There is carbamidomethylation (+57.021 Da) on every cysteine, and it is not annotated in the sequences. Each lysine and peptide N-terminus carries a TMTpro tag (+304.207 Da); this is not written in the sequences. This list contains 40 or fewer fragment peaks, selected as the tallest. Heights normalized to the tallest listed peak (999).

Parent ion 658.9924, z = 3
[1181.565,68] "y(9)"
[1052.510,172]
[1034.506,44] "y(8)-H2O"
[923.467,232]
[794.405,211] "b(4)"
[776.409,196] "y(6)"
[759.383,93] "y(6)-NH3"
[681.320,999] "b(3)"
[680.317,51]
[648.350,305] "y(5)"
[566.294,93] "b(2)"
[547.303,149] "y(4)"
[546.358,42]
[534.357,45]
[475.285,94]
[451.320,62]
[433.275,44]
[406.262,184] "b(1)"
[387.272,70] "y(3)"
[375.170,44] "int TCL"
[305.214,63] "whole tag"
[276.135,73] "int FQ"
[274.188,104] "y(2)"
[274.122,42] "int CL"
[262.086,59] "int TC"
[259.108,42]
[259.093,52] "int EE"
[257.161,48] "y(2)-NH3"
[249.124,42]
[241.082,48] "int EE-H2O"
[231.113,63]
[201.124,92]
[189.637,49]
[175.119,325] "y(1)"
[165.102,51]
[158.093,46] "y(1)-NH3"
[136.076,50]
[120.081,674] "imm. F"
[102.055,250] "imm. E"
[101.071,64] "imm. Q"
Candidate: TCDLEEFQTCLVR
Certainty: confident
PTMs: only the fixed ones | Calculated mass: 1973.9511 Da | Error: +2.1 ppm | Intensity explained: 79% | Bonds covered: 10 of 12 | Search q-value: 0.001 | Source protein: Zinc phosphodiesterase ELAC protein 2 (ELAC2, Q9BQ52) | Stretches of unproven order: E5-F7

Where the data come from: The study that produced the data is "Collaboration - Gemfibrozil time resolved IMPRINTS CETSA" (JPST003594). The sample was sourced from Homo sapiens. Conditions of this sample: strain: PC3; fraction: 5. The enzyme used for digestion was trypsin. The peptide ions were fragmented by HCD; the mass spectrometer was Q Exactive.